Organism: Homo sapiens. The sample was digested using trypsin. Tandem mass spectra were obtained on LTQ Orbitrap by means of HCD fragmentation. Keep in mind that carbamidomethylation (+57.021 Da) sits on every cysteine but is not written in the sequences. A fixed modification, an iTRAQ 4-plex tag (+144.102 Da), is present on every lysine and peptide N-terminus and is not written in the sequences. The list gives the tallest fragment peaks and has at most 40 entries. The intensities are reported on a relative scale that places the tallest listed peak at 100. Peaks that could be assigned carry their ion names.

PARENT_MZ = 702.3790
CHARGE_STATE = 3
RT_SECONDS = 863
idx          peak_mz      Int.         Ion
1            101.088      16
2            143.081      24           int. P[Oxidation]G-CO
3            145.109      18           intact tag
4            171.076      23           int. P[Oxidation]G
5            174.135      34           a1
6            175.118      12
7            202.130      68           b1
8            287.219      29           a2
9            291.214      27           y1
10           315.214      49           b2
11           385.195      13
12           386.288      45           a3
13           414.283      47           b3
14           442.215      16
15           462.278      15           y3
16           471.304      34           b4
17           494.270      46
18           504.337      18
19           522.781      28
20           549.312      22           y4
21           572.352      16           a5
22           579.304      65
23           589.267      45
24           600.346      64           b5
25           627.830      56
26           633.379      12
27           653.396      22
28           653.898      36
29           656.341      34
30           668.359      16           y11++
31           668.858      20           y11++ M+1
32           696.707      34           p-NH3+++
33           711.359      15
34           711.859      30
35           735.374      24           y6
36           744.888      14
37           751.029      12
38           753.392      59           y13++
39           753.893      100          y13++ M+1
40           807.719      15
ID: GLVGEP[Oxidation]GP[Oxidation]AGSKGESGNK (prob. 0.75); or another sequence or form (prob. 0.25)
Observed mass: 2104.115 Da